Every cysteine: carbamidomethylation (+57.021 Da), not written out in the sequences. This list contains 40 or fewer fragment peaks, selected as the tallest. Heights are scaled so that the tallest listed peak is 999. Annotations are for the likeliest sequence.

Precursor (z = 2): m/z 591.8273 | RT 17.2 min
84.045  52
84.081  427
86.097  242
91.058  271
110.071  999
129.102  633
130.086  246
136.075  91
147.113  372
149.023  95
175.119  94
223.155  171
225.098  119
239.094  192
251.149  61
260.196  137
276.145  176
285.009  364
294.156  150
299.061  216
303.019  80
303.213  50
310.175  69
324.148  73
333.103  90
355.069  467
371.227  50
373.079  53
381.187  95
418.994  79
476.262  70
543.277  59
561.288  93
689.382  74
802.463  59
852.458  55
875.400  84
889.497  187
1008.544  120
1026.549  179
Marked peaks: 147.113 is y1, 260.196 is y2, 561.288 is y5, 689.382 is y6, 802.463 is y7, 889.497 is y8, 1026.549 is y9, 294.156 is b3, 381.187 is b4, 130.086 is y1-NH3, 371.227 is y3-H2O, 543.277 is y5-H2O, 1008.544 is y9-H2O, 276.145 is b3-H2O, 476.262 is b5-H2O, 129.102 is a2, 225.098 is internal HS, 84.045 is immonium E-H2O, 84.081 is immonium K-NH3, 86.097 is immonium L/I, 110.071 is immonium H
Best hit: GVHSLKGDELK
ID confidence: 99%
Calculated mass: 1181.6404 Da
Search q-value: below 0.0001
Protein match: Innexin (inx, A0A3Q0KNK2)
Protein positions: 373-383
Measured neutral mass: 1181.640 Da

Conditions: Sample: Schistosoma mansoni. Sample conditions: material: male posterior third (back end); time: adult, 45 days after mouse infection; sex: male. Protein cleavage by trypsin.